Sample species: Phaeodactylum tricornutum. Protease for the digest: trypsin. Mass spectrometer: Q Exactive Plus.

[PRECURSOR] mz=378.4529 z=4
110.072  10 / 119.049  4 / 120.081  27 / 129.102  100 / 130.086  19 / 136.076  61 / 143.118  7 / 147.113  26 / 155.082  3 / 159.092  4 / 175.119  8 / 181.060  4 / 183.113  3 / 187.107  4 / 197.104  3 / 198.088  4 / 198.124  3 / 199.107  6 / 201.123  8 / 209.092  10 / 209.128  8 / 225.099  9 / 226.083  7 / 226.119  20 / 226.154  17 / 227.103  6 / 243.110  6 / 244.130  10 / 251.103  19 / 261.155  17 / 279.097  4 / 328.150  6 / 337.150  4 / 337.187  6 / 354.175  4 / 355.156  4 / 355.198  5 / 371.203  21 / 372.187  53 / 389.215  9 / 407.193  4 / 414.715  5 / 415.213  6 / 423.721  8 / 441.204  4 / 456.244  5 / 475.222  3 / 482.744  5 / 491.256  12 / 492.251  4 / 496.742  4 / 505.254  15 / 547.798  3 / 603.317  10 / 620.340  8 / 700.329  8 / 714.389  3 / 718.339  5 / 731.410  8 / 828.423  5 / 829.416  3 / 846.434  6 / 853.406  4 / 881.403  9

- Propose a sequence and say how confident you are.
  KPETFKDYLQNK, firm, 99%

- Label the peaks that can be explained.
  y1 at 147.113, y2 at 261.155, y3 at 389.215, b2 at 226.154, b3 at 355.198, b4 at 456.244, b5 at 603.317, b6 at 731.410, b7 at 846.434, b7++ at 423.721, b8++ at 505.254, y1-H2O at 129.102, y1-NH3 at 130.086, y2-NH3 at 244.130, y3-H2O at 371.203, y3-NH3 at 372.187, b2-NH3 at 209.128, b3-H2O at 337.187, b6-NH3 at 714.389, b7-H2O at 828.423, b7-NH3 at 829.416, b7-H2O++ at 414.715, b8-NH3++ at 496.742, internal PE-CO at 199.107, internal PE-H2O at 209.092, internal PE at 227.103, internal QN at 243.110, internal DY-CO at 251.103, internal DY at 279.097, internal PET at 328.150, internal KDY at 407.193, internal PETF at 475.222, internal PETFKD at 718.339, immonium F at 120.081, immonium Y at 136.076

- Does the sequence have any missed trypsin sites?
  Cleavage was missed after K6, for a total of 1.

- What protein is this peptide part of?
  NAD(P)-binding domain-containing protein (PTTT1_LOCUS31397, A0A8J9SAC1), residues 324 to 335.